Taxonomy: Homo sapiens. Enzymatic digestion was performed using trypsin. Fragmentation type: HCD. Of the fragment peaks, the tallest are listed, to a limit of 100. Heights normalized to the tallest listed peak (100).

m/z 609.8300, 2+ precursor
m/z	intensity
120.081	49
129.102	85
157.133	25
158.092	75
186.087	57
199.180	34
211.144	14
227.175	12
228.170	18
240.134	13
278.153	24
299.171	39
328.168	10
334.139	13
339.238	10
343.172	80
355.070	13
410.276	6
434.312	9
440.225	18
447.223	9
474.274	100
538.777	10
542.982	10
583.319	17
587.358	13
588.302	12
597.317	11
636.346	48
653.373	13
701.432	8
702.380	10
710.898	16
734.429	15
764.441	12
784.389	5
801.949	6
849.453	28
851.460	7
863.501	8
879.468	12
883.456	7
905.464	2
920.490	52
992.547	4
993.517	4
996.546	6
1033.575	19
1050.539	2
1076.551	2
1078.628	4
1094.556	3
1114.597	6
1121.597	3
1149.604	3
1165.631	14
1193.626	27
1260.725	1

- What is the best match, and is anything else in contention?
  {"NALADFLPVMK": "very high"}

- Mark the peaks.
  120.081 = immonium F | 129.102 = y(1)-H2O | 158.092 = a(2) | 186.087 = b(2) | 211.144 = internal LP | 278.153 = y(2) | 299.171 = b(3) | 328.168 = internal PVM | 334.139 = internal ADF | 447.223 = internal LADF | 474.274 = y(4) | 587.358 = y(5) | 734.429 = y(6) | 849.453 = y(7) | 920.490 = y(8) | 1033.575 = y(9)

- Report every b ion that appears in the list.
  b2 and b3.

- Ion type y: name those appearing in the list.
  y2, y4, y5, y6, y7, y8 and y9.

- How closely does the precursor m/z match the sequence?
  Theoretical m/z = 609.8312, thus error = -2.0 ppm.